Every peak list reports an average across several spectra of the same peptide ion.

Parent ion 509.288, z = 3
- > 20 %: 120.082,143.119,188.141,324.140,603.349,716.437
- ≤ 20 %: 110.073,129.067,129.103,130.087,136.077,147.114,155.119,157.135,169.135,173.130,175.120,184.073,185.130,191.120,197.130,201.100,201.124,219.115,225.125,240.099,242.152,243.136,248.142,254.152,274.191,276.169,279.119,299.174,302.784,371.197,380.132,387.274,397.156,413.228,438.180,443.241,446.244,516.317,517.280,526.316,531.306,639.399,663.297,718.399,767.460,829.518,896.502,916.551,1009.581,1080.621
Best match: [Carbamidomethyl]-LQFALEQLLHTR [very high]
Calculated monoisotopic mass: 1524.8413 Da; Matched intensity: 56%; Order not fixed by the main ion series: L1-Q2
Ion assignments: imm H at 110.07, imm F at 120.08, a1+ at 143.12, internal AL-CO at 157.14, y1+ at 175.12, internal AL at 185.13, internal FA-CO at 191.12, internal FA at 219.12, internal LE-H2O at 225.13, internal QL at 242.15, internal LE at 243.14, y2+ at 276.17, b2+ at 299.17, internal LEQ at 371.20, y3+ at 413.23, b3+ at 446.24, b4+ at 517.28, y4+ at 526.32, y5+ at 639.40, y6+ at 767.46, y7+ at 896.50, y8+ at 1009.58, y9+ at 1080.62

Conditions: The specimen is from Escherichia coli. Fragmented by HCD.